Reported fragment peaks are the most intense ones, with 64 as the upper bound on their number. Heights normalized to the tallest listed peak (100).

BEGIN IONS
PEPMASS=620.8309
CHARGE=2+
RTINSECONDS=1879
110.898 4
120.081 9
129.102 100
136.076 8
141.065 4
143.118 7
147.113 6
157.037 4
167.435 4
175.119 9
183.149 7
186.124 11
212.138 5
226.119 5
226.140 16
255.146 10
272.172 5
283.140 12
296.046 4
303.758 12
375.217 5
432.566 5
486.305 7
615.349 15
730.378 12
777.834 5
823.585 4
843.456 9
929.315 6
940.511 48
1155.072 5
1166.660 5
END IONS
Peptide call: DGKPIDETLPR
Reliability: secure, 99%
Mods: none
Monoisotopic mass: 1239.6459 Da
Error: +1.1 ppm
Cleavages seen: 7 of 10
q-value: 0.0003
Protein's organism: Drosophila melanogaster
Measured neutral mass: 1239.647 Da
Marked peaks: 175.12 -> y1, 255.15 -> y2-17, 272.17 -> y2, 283.14 -> b3-18, 486.31 -> y4, 615.35 -> y5, 730.38 -> y6, 843.46 -> y7, 940.51 -> y8

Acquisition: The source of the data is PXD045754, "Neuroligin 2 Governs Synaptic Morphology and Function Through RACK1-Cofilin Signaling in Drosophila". organism=Drosophila melanogaster. Protease used: trypsin. Acquisition details: instrument Q Exactive, fragmentation HCD.